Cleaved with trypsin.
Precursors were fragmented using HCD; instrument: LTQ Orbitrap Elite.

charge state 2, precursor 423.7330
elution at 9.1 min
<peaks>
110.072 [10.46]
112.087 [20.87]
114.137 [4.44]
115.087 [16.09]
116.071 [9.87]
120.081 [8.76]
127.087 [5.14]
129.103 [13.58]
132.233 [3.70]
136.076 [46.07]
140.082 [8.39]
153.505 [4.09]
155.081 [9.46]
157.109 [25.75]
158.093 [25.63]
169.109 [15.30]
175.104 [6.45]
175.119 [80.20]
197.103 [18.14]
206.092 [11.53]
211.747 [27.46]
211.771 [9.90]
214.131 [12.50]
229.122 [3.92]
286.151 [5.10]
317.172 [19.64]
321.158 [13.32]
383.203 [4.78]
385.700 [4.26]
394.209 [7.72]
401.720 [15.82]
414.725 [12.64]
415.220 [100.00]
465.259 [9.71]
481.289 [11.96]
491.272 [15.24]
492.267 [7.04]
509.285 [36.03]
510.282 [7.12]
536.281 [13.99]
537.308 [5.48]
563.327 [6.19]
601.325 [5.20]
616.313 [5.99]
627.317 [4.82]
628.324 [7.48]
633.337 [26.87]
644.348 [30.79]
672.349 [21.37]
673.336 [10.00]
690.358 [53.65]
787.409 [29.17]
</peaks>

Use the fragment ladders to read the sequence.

The neutral mass is 845.451 Da for the 2+ precursor at m/z 423.7330.

Series: y; read from: C-terminus; start: water plus a proton (19.018):
y1 175.119: +156.101 = R
y? 536.281: +361.162 = a gap (residues unknown)
y? 633.337: +97.056 = P
y? 690.358: +57.021 = G
Step from the last y ion to MH+: 156.10 = R

b ladder as read from the N-terminus, with a proton (1.007) as the base:
b2 214.131: +213.124 = a mass that would fit G + R, or N + V
b? 509.285: +295.154 = a gap (residues unknown)
b? 672.349: +163.064 = Y
MH+ less water exceeds the last b ion by 156.10, corresponding to R

Across the two ladders, b 509.285 to the complement of y 536.281: 198.10 = a mass that would fit P + T

Putting the steps together: RGP{198.10}YR. This is not a full sequence.

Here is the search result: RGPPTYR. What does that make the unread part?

198.10 = PT (calculated 198.100)
The whole peptide comes to 845.451 Da, against 845.451 measured.

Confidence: firm
Fragment annotation: imm. R-NH3 = 112.087 | internal-GP-CO = 127.087 | imm. Y = 136.076 | internal-GP = 155.081 | y1-H2O = 157.109 | y1-NH3 = 158.093 | y1 = 175.119 | b2-NH3 = 197.103 | b2 = 214.131 | y5(2+) = 317.172 | y2-NH3 = 321.158 | parent-H2O(2+) = 414.725 | parent-NH3(2+) = 415.220 | a5 = 481.289 | b5-H2O = 491.272 | b5 = 509.285 | y4 = 536.281 | y5-NH3 = 616.313 | y5 = 633.337 | b6 = 672.349 | y6-NH3 = 673.336 | y6 = 690.358